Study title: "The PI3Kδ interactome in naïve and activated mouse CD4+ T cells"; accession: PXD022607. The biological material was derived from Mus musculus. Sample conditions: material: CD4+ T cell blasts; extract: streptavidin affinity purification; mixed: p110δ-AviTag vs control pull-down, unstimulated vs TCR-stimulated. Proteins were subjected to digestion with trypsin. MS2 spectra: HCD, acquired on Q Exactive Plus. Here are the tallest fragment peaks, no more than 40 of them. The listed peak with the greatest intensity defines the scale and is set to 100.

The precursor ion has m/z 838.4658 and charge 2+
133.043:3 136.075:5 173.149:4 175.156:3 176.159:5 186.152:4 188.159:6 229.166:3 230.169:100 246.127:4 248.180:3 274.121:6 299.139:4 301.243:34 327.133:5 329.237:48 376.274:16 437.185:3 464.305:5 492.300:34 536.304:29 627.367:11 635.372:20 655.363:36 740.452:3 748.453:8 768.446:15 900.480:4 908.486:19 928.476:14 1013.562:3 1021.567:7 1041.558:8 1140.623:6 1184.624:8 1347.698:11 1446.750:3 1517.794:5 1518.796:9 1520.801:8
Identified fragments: {"230.169": "tag ion", "329.237": "b_1", "655.363": "b_3", "301.243": "a_1", "492.300": "b_2", "536.304": "y_2", "635.372": "y_3", "908.486": "y_5", "376.274": "y_1", "768.446": "b_4", "928.476": "b_5", "627.367": "a_3", "1347.698": "y_8", "1041.558": "b_6", "1184.624": "y_7", "748.453": "y_4", "1021.567": "y_6", "274.121": "internal IC[Carbamidomethyl]", "1140.623": "b_7", "464.305": "a_2", "327.133": "internal YY", "136.075": "immonium Y", "299.139": "internal YY-CO", "246.127": "internal IC[Carbamidomethyl]-CO", "900.480": "a_5", "1013.562": "a_6", "437.185": "internal YIC[Carbamidomethyl]", "133.043": "immonium C(cam)", "740.452": "a_4"}
Peptide: [TMT6plex]-VYYIC[Carbamidomethyl]IVC[Carbamidomethyl]K[TMT6plex]
Certainty: confident, 99%
Competing matches: none
Mods: a TMT 6/10/11-plex tag on the N-terminus, carbamidomethylation on C5, carbamidomethylation on C8 and a TMT 6/10/11-plex tag on K9
Matched intensity: 90%
Bonds covered: 8 of 8
From protein: Transcriptional regulator Kaiso (Zbtb33, Q8BN78)
Location: 490-498
Order not shown by the fragments: none